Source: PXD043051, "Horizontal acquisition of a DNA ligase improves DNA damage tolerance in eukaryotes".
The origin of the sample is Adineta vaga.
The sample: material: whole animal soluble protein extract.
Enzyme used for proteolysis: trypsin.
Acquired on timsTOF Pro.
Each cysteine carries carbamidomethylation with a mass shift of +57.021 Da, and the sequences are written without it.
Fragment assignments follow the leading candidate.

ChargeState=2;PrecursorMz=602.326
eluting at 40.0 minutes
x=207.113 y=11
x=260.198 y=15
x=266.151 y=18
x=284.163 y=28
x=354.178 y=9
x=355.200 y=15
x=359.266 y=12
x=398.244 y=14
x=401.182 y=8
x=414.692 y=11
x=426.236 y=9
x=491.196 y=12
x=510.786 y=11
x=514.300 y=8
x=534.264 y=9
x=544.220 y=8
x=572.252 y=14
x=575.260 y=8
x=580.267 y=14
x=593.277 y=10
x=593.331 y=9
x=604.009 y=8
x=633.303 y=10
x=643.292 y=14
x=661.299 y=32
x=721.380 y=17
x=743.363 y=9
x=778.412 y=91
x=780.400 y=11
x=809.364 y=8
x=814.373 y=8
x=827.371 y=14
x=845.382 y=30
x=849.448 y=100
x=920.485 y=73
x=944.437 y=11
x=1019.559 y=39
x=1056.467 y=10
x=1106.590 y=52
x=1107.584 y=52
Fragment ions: 260.198 (y2), 266.151 (b3-H2O), 284.163 (b3), 355.200 (b4), 398.244 (a5), 426.236 (b5), 643.292 (b7), 721.380 (y6), 778.412 (y7), 849.448 (y8), 920.485 (y9), 944.437 (b10), 1019.559 (y10), 1106.590 (y11), 1107.584 (y11 13C)
Possible peptides:
1) PSVAAGCTSIIK (prob. 0.99)
PTMs: only the fixed ones
Theoretical neutral mass: 1202.6329 Da
Matched intensity: 65%
Neutral mass: 1202.637 Da
Cleavage: one end was not made by the enzyme
Stretches of unproven order: T8-I10, I11-K12